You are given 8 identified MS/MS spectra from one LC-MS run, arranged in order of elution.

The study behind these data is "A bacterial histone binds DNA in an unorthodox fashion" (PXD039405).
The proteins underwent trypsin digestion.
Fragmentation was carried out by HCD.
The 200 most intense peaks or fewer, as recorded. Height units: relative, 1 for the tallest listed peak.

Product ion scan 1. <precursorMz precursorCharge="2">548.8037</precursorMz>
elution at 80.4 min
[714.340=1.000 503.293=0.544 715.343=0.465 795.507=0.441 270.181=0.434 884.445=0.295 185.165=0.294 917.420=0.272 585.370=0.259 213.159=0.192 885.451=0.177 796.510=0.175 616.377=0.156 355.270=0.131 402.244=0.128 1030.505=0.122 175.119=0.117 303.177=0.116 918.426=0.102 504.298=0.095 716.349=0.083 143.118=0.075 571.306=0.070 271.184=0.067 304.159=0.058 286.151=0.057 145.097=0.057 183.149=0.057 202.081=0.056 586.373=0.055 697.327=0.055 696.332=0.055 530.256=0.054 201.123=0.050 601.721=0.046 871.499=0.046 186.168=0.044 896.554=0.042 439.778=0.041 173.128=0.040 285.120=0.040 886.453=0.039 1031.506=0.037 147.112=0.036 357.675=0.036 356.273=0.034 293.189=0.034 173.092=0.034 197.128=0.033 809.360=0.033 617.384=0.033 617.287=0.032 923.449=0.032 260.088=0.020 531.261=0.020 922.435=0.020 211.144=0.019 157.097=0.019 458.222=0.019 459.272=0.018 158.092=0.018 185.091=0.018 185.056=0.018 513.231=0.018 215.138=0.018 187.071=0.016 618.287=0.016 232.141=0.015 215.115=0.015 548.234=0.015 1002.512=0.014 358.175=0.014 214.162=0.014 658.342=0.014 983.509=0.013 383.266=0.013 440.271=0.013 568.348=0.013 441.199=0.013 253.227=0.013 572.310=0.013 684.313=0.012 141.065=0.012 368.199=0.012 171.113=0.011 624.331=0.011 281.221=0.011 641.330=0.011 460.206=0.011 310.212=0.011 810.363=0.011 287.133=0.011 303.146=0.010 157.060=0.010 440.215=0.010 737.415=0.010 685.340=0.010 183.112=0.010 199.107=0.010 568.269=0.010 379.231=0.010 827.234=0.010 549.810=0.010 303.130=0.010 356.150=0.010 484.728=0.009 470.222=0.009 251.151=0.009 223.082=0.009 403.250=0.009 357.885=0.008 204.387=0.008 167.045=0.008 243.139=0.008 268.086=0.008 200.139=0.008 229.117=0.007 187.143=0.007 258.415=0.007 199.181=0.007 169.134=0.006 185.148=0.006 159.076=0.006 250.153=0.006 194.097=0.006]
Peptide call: LVGIPSPEER
Estimated probability: 0.99
Alternatives: n/a
Peak annotations: int GI-CO 143.12, int VG 157.10, y1-NH3 158.09, int GI 171.11, y1 175.12, int IP-CO 183.15, int PS 185.09, a2 185.17, a2 13C 186.17, int IP 211.14, b2 213.16, b2 13C 214.16, b3 270.18, b3 13C 271.18, y2-H2O 286.15, y2-NH3 287.13, y2 304.16, a4 355.27, a4 13C 356.27, y6++ 357.68, y6++ 13C 358.18, b4 383.27, y4-NH3 513.23, y4 530.26, y4 13C 531.26, y5 617.29, y5 13C 618.29, y6-H2O 696.33, y6 714.34, y6 13C 715.34, y6 13C2 716.35, y8 884.45, y8 13C 885.45, y8 13C2 886.45, y9 983.51
Probably mixed in: KAEEISSGDLITVAGR [z=3] - b2 200.14, y2 232.14, y3 303.18, y4 402.24, b4 458.22, y5 503.29, b5 571.31, y6 616.38, b6 658.34, b9 917.42, b10 1030.51

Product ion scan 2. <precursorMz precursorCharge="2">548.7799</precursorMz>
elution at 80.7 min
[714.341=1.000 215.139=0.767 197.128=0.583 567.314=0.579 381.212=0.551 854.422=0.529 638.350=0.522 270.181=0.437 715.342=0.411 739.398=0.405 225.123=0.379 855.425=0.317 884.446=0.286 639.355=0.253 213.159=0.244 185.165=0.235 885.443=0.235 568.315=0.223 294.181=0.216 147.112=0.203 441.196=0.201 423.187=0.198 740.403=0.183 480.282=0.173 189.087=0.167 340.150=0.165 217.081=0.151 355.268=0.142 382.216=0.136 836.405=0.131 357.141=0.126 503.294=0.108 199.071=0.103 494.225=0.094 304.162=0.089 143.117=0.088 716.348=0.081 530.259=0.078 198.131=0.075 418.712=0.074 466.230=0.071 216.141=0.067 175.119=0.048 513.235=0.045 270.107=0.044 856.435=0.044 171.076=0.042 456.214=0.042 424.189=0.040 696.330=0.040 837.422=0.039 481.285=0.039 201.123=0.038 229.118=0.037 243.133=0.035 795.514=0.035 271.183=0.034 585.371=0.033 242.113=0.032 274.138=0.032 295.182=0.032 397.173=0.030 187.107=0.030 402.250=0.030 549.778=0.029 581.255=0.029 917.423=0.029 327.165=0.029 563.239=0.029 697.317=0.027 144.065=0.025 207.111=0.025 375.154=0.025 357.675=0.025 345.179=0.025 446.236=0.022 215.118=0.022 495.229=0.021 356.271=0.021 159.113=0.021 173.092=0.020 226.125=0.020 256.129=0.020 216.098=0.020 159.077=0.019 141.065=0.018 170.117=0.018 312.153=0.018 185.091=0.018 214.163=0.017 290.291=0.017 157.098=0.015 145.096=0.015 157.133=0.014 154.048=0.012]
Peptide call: ELDTASVSFK
Estimated probability: 0.99
Alternatives: n/a
Source protein: Oxidoreductase (B9G79_11355, A0A1Z3N9M5)
Position in protein: 193-202
Taxon: Bdellovibrio bacteriovorus
Peak annotations: int AS-H2O 141.07, int TA-CO 145.10, y1 147.11, int AS 159.08, int SV-CO 159.11, int TA 173.09, int SV 187.11, int DT-CO 189.09, int DT-H2O 199.07, int LD-CO 201.12, a2 215.14, a2 13C 216.14, int DT 217.08, b2-H2O 225.12, b2-H2O 13C 226.13, int LD 229.12, b2 243.13, int SVS-H2O 256.13, int SVS 274.14, y2 294.18, y2 13C 295.18, b3-H2O 340.15, int ASVS 345.18, y3 381.21, y3 13C 382.22, y8-H2O++ 418.71, b4-H2O 441.20, y4 480.28, y4 13C 481.29, y5 567.31, y5 13C 568.32, y6 638.35, y6 13C 639.36, y7 739.40, y7 13C 740.40, y8-H2O 836.41, y8 854.42, y8 13C 855.43, y8 13C2 856.44
Probably mixed in: LVGIPSPEER [z=2] - y1 175.12, b2 213.16, b3 270.18, y2 304.16, y4 530.26, y6 714.34, y8 884.45

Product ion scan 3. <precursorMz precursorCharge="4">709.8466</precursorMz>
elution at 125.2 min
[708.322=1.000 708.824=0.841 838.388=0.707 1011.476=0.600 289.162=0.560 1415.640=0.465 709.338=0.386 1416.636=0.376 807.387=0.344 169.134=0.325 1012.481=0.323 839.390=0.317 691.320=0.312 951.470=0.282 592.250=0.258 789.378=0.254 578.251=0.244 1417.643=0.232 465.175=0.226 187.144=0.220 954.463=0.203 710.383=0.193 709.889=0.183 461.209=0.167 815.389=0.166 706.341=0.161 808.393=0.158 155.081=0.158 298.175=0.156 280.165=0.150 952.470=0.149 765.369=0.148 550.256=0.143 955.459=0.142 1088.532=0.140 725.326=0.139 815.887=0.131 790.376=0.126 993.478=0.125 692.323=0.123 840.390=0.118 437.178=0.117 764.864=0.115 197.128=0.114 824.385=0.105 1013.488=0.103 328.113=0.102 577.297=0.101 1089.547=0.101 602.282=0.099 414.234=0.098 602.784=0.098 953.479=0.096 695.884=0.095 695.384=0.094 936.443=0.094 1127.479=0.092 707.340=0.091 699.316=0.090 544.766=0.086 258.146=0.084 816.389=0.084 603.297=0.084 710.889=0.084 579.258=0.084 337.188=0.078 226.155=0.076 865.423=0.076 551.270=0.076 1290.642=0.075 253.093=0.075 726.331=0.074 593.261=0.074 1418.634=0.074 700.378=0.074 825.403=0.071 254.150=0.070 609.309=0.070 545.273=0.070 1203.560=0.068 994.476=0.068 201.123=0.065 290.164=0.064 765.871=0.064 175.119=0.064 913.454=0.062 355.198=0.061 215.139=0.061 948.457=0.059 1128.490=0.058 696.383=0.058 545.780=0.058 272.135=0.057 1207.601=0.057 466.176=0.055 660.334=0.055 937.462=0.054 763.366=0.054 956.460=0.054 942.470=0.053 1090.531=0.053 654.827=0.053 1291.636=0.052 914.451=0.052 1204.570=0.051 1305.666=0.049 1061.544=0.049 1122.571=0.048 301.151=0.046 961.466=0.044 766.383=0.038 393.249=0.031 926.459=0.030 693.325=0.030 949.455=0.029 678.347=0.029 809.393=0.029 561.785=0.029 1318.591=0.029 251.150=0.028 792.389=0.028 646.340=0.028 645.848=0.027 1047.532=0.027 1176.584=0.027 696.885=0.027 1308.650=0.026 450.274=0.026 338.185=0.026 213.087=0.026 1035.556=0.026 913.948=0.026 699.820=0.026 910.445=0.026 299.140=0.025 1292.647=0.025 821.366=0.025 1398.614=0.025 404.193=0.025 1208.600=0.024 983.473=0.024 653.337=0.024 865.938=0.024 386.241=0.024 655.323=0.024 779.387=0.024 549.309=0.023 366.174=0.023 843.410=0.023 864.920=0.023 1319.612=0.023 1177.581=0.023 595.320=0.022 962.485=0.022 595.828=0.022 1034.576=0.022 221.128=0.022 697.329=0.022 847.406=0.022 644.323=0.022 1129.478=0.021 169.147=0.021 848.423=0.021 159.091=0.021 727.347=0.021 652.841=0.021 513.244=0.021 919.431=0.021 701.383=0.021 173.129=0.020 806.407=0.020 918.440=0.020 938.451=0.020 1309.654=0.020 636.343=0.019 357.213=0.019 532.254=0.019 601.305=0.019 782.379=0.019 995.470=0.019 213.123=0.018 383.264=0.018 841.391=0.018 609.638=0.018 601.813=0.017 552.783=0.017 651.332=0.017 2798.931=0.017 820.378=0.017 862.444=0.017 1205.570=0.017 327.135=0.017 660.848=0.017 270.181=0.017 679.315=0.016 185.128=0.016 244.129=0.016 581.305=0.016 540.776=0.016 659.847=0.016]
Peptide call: KGDIYETFGPVTIPDDHLFVMGDNR
Estimated probability: 0.99
Alternatives: n/a
Source protein: Signal peptidase I (B9G79_14255, A0A1Z3NB23)
Position in protein: 185-209
Taxon: Bdellovibrio bacteriovorus
Peak annotations: int GP 155.08, int PV-CO 169.13, int VT-CO 173.13, y1 175.12, int TI-CO 187.14, int PV 197.13, int VT 201.12, int PD 213.09, int TI 215.14, int HL 251.15, int DH 253.09, int GPV 254.15, y2-NH3 272.14, int PVT-H2O 280.17, y2 289.16, y2 13C 290.16, int PVT 298.18, b3 301.15, int PDD 328.11, int GPVT 355.20, a4 386.24, y3 404.19, b4 414.23, y4 461.21, int PDDH 465.18, int PDDH 13C 466.18, int DHLF 513.24, y9++ 544.77, y9++ 13C 545.27, y9++ 13C2 545.78, b5 577.30, y5 592.25, y10++ 602.28, y10++ 13C 602.78, b12++ 654.83, b12++ 13C 655.32, a6 678.35, y6 691.32, y6 13C 692.32, y6 13C2 693.33, y12-H2O++ 699.32, y12-H2O++ 13C 699.82, b6 706.34, b6 13C 707.34, int PDDHLF 725.33, int PDDHLF 13C 726.33, y13++ 764.86, y13++ 13C 765.37, y13++ 13C2 765.87, b7-H2O 789.38, b7-H2O 13C 790.38, b7 807.39, b7 13C 808.39, b7 13C2 809.39, y14++ 815.39, y14++ 13C 815.89, y14++ 13C2 816.39, y7-H2O 820.38, y7-NH3 821.37, y7 838.39, y7 13C 839.39, y7 13C2 840.39, y7 13C3 841.39, y15++ 864.92, y16++ 913.45, y16++ 13C 913.95, y16++ 13C2 914.45, a8 926.46, b8-H2O 936.44, y8 951.47, y8 13C 952.47, y8 13C2 953.48, b8 954.46, b8 13C 955.46, b8 13C2 956.46, b9-H2O 993.48, b9-H2O 13C 994.48, b9 1011.48, b9 13C 1012.48, b9 13C2 1013.49, y9 1088.53, b10-H2O 1090.53, y10 1203.56, y10 13C 1204.57, y10 13C2 1205.57, b11 1207.60, b11 13C 1208.60, b12-H2O 1290.64, b12-H2O 13C 1291.64, b12-H2O 13C2 1292.65, b12 1308.65, b12 13C 1309.65, y11 1318.59, y12-NH3 1398.61, y12 1415.64, y12 13C 1416.64, y12 13C2 1417.64

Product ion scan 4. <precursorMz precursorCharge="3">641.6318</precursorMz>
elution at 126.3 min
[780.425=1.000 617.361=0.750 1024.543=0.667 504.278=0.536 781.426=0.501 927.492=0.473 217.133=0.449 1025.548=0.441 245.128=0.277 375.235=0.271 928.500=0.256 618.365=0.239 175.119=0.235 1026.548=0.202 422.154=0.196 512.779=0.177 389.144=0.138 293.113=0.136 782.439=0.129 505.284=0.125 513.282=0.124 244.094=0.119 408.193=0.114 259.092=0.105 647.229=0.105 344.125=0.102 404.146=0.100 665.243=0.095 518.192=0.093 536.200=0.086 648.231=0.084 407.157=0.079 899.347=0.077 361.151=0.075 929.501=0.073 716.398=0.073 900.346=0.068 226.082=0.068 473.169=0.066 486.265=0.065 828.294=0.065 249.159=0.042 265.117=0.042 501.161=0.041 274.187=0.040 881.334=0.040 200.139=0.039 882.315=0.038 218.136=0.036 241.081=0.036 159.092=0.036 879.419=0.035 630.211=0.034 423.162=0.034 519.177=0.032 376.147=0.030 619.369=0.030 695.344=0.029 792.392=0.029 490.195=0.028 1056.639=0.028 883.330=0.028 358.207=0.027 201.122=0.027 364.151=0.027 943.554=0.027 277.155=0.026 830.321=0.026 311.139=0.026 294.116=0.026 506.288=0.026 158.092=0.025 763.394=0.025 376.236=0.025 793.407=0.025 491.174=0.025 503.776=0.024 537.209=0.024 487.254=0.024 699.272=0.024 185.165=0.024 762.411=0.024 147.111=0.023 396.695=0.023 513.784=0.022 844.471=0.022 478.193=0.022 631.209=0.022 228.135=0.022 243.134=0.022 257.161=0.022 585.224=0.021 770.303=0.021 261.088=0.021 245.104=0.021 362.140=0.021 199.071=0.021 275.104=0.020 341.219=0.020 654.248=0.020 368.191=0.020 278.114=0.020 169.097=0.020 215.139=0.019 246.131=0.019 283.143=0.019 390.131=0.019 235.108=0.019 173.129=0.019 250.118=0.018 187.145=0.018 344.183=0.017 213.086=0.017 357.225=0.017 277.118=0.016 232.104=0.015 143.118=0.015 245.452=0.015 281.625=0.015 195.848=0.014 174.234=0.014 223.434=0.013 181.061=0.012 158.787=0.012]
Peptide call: ENYEEYAPFYLETVR
Estimated probability: 0.99
Alternatives: n/a
Source protein: Penicillin-binding protein 1A (B9G79_17495, A0A1Z3NCN7)
Position in protein: 252-266
Taxon: Bdellovibrio bacteriovorus
Peak annotations: y1-NH3 158.09, int AP 169.10, int TV-CO 173.13, y1 175.12, int TV 201.12, int LE-CO 215.14, int PF-CO 217.13, int PF-CO 13C 218.14, b2-H2O 226.08, int YA 235.11, int EE-H2O 241.08, int LE 243.13, b2 244.09, int PF 245.13, int PF 13C 246.13, int YL-CO 249.16, int NY-CO 250.12, y2-NH3 257.16, int EE 259.09, int YE-CO 265.12, y2 274.19, int YE-H2O 275.10, int YL 277.16, int NY 278.11, int FY-CO 283.14, int YE 293.11, int YE 13C 294.12, int FY 311.14, int LET 344.18, y3-H2O 357.23, y3-NH3 358.21, int EYA 364.15, y3 375.24, y3 13C 376.24, b3-H2O 389.14, b3-NH3 390.13, int YEE-H2O 404.15, b3 407.16, int PFY 408.19, int YEE 422.15, y4-H2O 486.27, y4-NH3 487.25, y8-H2O++ 503.78, y4 504.28, y4 13C 505.28, y4 13C2 506.29, y8++ 512.78, y8++ 13C 513.28, y8++ 13C2 513.78, b4-H2O 518.19, b4-NH3 519.18, b4 536.20, y5 617.36, y5 13C 618.37, y5 13C2 619.37, b5-H2O 647.23, b5-H2O 13C 648.23, b5 665.24, y6-H2O 762.41, y6-NH3 763.39, y6 780.43, y6 13C 781.43, b6 828.29, b7-H2O 881.33, b7-NH3 882.32, b7 899.35, b7 13C 900.35, y7 927.49, y7 13C 928.50, y7 13C2 929.50, y8 1024.54, y8 13C 1025.55, y8 13C2 1026.55

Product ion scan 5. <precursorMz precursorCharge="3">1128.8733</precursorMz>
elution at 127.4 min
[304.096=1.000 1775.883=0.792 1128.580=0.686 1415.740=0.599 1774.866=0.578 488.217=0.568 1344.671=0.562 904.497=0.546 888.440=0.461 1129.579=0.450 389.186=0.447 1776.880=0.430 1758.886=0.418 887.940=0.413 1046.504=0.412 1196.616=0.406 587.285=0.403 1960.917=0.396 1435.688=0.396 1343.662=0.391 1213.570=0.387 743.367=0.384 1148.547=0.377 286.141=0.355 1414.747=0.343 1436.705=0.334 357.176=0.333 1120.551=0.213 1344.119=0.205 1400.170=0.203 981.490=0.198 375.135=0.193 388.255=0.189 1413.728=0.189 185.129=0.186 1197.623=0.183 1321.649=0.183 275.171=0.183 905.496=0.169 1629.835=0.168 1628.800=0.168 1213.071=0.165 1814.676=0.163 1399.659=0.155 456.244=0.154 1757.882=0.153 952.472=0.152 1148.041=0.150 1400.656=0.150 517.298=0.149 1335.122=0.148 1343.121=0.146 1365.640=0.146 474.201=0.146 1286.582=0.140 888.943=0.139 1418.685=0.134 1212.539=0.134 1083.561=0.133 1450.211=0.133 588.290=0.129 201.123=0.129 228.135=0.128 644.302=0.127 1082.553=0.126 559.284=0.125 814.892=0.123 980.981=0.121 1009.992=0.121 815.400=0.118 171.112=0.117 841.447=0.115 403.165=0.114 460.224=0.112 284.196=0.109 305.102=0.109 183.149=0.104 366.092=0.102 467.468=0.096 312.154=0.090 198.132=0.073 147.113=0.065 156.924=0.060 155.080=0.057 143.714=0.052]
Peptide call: MGDIAVINFEGFMGGAPLENGSGTDHHLELGAK
Estimated probability: 0.90
Alternatives: n/a
Source protein: Trigger factor (tig, Q6MH01)
Position in protein: 162-194
Taxon: Bdellovibrio bacteriovorus
Peak annotations: y1 147.11, y2-NH3 201.12, y3 275.17, int IAV 284.20, int GDI 286.14, b3 304.10, b3 13C 305.10, int LEN 357.18, y4 388.26, a5 460.22, b5 488.22, y5 517.30, b6 587.29, b6 13C 588.29, y17++ 887.94, y17++ 13C 888.44, y17++ 13C2 888.94, y8 904.50, y8 13C 905.50, y23++ 1148.04, y23++ 13C 1148.55, y13 1321.65, y26++ 1343.12, y27++ 1399.66, y27++ 13C 1400.17, y14 1435.69, y17 1774.87, y17 13C 1775.88, y17 13C2 1776.88

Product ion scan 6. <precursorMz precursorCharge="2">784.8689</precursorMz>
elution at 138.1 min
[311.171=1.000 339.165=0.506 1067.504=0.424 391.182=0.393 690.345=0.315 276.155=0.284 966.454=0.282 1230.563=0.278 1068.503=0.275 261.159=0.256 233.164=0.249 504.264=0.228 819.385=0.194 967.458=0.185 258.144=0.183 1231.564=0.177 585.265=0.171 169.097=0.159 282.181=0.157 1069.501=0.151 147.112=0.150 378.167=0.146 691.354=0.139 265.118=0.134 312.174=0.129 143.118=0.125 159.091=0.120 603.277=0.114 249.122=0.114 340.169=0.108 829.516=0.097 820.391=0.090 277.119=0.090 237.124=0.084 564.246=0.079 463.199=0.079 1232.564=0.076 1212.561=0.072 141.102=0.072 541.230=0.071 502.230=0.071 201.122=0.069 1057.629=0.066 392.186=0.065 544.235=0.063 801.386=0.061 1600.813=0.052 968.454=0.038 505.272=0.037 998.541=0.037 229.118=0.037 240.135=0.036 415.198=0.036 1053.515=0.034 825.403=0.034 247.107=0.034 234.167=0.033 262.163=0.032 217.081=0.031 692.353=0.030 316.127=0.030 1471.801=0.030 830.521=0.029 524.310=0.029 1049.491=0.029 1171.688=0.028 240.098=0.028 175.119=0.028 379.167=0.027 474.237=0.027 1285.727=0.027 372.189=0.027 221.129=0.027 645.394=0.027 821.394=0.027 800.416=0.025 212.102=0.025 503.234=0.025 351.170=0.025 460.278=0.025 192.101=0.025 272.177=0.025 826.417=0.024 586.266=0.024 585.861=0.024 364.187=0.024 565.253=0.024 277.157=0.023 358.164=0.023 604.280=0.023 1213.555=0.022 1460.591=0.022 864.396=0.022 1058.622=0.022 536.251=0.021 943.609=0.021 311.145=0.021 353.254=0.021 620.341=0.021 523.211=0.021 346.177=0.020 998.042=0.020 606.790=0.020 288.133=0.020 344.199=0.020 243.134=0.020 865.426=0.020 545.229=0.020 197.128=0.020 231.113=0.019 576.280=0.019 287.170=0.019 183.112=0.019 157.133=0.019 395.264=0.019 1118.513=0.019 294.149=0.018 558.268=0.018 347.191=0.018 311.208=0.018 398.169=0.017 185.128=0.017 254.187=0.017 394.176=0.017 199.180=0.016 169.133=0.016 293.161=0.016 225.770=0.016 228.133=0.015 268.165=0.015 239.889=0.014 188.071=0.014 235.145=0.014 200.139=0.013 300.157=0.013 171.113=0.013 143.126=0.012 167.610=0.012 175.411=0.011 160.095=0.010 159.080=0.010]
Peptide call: (pyro)-QGAVYTFEWIDEK
Estimated probability: 0.99
Alternatives: n/a
Source protein: Serine protein kinase (B9G79_17180, A0A1Z3NCL3)
Position in protein: 143-155
Taxon: Bdellovibrio bacteriovorus
Peak annotations: int AV-CO 143.12, y1 147.11, immonium W 159.09, immonium W 13C 160.10, int AV 171.11, int ID-CO 201.12, a3 212.10, int TF-CO 221.13, int GAV 228.13, int ID 229.12, int TF-H2O 231.11, int YT-CO 237.12, b3 240.10, int YT-H2O 247.11, int TF 249.12, y2-H2O 258.14, int YT 265.12, y2 276.16, int FE 277.12, y2 13C 277.16, int EW-CO 288.13, a4 311.17, a4 13C 312.17, int EW 316.13, b4 339.17, b4 13C 340.17, int VYT-H2O 346.18, int VYT 364.19, int TFE 378.17, int TFE 13C 379.17, y3 391.18, y3 13C 392.19, int WID 415.20, int FEW 463.20, a5 474.24, b5 502.23, b5 13C 503.23, y4 504.26, y4 13C 505.27, int YTFE 541.23, int TFEW 564.25, int TFEW 13C 565.25, int FEWI 576.28, b6-H2O 585.27, b6-H2O 13C 586.27, b6 603.28, b6 13C 604.28, y5 690.35, y5 13C 691.35, y5 13C2 692.35, y6 819.39, y6 13C 820.39, y6 13C2 821.39, y7 966.45, y7 13C 967.46, y7 13C2 968.45, y8-H2O 1049.49, y8 1067.50, y8 13C 1068.50, y8 13C2 1069.50, y9-H2O 1212.56, y9-H2O 13C 1213.56, y9 1230.56, y9 13C 1231.56, y9 13C2 1232.56

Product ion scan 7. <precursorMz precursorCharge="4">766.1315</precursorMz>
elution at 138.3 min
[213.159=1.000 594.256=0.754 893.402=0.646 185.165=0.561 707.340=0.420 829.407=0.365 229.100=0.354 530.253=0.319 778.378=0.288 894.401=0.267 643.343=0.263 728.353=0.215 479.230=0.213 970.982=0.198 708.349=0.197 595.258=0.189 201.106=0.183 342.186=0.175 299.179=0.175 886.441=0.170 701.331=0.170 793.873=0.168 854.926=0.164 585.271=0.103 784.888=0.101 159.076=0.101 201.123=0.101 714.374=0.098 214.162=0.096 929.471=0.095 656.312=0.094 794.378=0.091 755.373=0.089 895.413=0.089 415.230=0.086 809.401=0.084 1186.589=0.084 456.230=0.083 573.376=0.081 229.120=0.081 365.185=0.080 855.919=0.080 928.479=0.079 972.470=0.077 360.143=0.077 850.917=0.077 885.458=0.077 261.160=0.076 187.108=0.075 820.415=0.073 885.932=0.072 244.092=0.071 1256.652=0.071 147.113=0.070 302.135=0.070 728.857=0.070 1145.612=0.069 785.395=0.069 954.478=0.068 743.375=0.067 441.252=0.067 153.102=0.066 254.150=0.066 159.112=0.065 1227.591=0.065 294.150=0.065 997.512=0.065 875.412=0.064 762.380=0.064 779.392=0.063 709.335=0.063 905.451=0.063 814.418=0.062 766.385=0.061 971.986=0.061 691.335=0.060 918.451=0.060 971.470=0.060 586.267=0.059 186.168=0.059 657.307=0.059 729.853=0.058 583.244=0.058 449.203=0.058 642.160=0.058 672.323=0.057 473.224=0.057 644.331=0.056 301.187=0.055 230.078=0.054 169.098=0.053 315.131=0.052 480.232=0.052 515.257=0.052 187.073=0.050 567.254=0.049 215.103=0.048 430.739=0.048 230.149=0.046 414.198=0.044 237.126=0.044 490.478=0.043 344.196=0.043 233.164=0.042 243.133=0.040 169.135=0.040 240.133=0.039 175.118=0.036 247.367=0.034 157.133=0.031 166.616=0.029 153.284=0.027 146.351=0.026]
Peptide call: VLMPMINEAVYTLHEGIASVDAIDNAM(ox)K
Estimated probability: 0.90
Alternatives: n/a
Source protein: 3-hydroxybutyryl-CoA dehydrogenase (Bd1850, Q6MM00)
Position in protein: 193-220
Taxon: Bdellovibrio bacteriovorus
Peak annotations: y1 147.11, a2 185.17, a2 13C 186.17, b2 213.16, b2 13C 214.16, y2-CH4SO 230.15, y2 294.15, y3-CH4SO 301.19, int SVD 302.14, int NEA 315.13, int LMP 342.19, b3 344.20, int MPM 360.14, y3 365.19, int NEAV 414.20, y4-CH4SO 415.23, b4 441.25, int PMIN 456.23, int LMPM 473.22, y4 479.23, y4 13C 480.23, y11-NH3++ 567.25, int PMINE 585.27, y5 594.26, y5 13C 595.26, y6-CH4SO 643.34, int PMINEA 656.31, y6 707.34, y6 13C 708.35, y7-CH4SO 714.37, y7 778.38, y15++ 793.87, y15++ 13C 794.38, y8-CH4SO 829.41, y8 893.40, y8 13C 894.40, y9-CH4SO 928.48, y13-CH4SO 1256.65

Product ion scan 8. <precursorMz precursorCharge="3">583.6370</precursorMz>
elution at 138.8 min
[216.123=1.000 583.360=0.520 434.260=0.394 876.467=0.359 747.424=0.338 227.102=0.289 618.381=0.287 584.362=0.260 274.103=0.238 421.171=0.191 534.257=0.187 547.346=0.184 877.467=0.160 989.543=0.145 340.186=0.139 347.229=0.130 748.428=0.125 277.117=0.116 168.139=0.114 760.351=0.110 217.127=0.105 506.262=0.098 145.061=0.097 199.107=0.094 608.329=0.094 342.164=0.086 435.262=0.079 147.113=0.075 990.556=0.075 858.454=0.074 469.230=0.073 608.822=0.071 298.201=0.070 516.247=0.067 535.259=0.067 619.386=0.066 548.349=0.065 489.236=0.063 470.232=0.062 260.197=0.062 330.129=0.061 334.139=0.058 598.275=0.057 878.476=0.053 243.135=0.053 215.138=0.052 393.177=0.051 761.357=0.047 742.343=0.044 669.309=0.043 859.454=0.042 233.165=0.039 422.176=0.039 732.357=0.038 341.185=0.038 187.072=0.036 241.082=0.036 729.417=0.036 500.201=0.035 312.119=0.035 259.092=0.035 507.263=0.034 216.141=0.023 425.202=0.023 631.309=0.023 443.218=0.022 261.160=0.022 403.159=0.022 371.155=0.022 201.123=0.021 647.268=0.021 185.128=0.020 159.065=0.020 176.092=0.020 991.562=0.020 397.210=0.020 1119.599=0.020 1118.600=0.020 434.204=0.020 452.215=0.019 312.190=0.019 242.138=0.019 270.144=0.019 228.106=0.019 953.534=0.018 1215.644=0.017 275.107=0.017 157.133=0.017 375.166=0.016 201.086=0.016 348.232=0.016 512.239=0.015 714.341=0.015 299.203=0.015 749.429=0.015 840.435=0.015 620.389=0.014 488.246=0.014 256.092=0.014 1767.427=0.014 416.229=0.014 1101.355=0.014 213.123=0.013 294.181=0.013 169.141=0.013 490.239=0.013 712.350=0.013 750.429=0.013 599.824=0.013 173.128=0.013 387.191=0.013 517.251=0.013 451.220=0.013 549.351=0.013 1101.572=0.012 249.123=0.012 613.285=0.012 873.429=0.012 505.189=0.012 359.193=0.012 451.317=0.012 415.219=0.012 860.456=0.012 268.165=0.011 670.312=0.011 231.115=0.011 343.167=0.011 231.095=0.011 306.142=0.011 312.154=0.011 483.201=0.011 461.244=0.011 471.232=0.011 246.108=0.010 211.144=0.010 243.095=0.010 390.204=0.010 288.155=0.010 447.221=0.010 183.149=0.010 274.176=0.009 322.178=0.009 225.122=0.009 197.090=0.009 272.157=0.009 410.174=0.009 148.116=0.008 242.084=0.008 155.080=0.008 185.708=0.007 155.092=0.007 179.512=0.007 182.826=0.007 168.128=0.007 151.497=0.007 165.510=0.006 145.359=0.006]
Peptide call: SGEFLPEIEEAISSLK
Estimated probability: 0.99
Alternatives: n/a
Source protein: Survival protein SurA (surA, Q6MRQ7)
Position in protein: 225-240
Taxon: Bdellovibrio bacteriovorus
Peak annotations: b2 145.06, y1 147.11, y1 13C 148.12, int AI-CO 157.13, int IS-CO 173.13, int LP-CO 183.15, int AI 185.13, int GE 187.07, int PE-CO 199.11, int EA 201.09, int IS 201.12, int LP 211.14, int EI-CO 215.14, int EI-H2O 225.12, int PE 227.10, int PE 13C 228.11, int FL-CO 233.17, int EE-H2O 241.08, int EE-H2O 13C 242.08, int EI 243.14, a3 246.11, int EF-CO 249.12, b3-H2O 256.09, int EE 259.09, y2 260.20, int FL 261.16, int ISS-H2O 270.14, b3 274.10, y5++ 274.18, b3 13C 275.11, int EF 277.12, int ISS 288.16, int EEA-H2O 312.12, int LPE-H2O 322.18, int EEA 330.13, int GEF 334.14, int LPE 340.19, y3 347.23, y3 13C 348.23, int AISS 359.19, int EFL 390.20, a4 393.18, b4-H2O 403.16, b4 421.17, b4 13C 422.18, y4 434.26, y4 13C 435.26, int GEFL 447.22, int PEIE 469.23, a5 506.26, a5 13C 507.26, b5-H2O 516.25, b5-H2O 13C 517.25, b5 534.26, b5 13C 535.26, y5 547.35, y5 13C 548.35, y5 13C2 549.35, int PEIEE 598.28, y11++ 608.33, y6 618.38, y6 13C 619.39, y6 13C2 620.39, b6 631.31, int PEIEEA 669.31, int PEIEEA 13C 670.31, y7-H2O 729.42, a7 732.36, b7-H2O 742.34, y7 747.42, y7 13C 748.43, y7 13C2 749.43, y7 13C3 750.43, b7 760.35, b7 13C 761.36, y8-H2O 858.45, y8-H2O 13C 859.45, y8-H2O 13C2 860.46, b8 873.43, y8 876.47, y8 13C 877.47, y8 13C2 878.48, y9 989.54, y10-NH3 1101.57, y10 1118.60, y10 13C 1119.60, y11 1215.64